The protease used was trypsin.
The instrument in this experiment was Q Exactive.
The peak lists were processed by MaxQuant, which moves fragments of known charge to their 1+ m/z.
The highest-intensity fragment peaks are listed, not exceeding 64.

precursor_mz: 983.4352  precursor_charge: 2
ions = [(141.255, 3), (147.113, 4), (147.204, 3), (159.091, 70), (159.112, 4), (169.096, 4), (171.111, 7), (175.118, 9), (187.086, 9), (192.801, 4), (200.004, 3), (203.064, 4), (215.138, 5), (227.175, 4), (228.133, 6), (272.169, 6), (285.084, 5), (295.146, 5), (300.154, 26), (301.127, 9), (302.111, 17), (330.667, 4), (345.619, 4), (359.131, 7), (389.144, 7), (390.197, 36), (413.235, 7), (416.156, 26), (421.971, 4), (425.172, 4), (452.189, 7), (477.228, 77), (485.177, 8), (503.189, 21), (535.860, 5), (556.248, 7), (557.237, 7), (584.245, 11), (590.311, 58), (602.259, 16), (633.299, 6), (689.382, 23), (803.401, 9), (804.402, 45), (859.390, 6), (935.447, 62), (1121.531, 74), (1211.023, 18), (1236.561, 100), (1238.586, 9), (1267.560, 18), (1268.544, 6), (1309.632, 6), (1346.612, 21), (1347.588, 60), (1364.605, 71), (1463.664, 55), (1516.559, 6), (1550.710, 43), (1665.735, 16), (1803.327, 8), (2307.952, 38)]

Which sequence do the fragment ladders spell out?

The precursor appears at m/z 983.4352 with charge 2+; its neutral mass is 1964.856 Da.

y series from the C-terminal end, starting value H2O + H+ (19.018):
y1 147.113: +128.095 = K
y? 390.197: +243.084 = a gap (could be D + Q, or E + N, or G + W, in either order)
y? 477.228: +87.031 = S
y? 590.311: +113.083 = L/I
y? 689.382: +99.071 = V
y? 804.402: +115.020 = D
y? 935.447: +131.045 = M
y? 1121.531: +186.084 = W
y? 1236.561: +115.030 = D
y? 1364.605: +128.044 = Q
y? 1463.664: +99.059 = V
y? 1550.710: +87.046 = S
y? 1665.735: +115.025 = D
The last y ion falls 300.13 short of MH+, which corresponds to a gap (could be H + Y, or N + W, in either order)

Stepping through the b ions from the N-terminus, beginning from a proton (1.007):
b? 301.127: +300.120 = a gap (could be H + Y, or N + W, in either order)
b? 416.156: +115.029 = D
b? 503.189: +87.033 = S
b? 602.259: +99.070 = V

Result: (300.120 Da)DSVQDWMDVLS(243.084 Da)K, incomplete where a mass is shown. Any L could be I.

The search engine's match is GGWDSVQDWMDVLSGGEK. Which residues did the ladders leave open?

GGW weighs 300.122, for the gap of 300.120.
GGE weighs 243.086, for the gap of 243.084.
Calculated mass 1964.857 Da; observed 1964.856 Da.

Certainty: 99%
Fragment matches: 1236.56 [y11]; 477.23 [y5]; 1121.53 [y10]; 1364.61 [y12]; 159.09 [immonium W]; 935.45 [y9]; 1347.59 [y12-NH3]; 590.31 [y6]; 1463.66 [y13]; 804.40 [y8]; 1550.71 [y14]; 390.20 [y4]; 416.16 [b4]; 689.38 [y7]; 1346.61 [y12-H2O]; 503.19 [b5]; 302.11 [WD internal]; 602.26 [b6]; 1665.74 [y15]; 584.25 [b6-H2O]; 301.13 [b3]; 485.18 [b5-H2O]; 389.14 [WDS internal]; 359.13 [GWD internal]; 228.13 [VQ internal]; 203.06 [DS internal]; 147.11 [y1]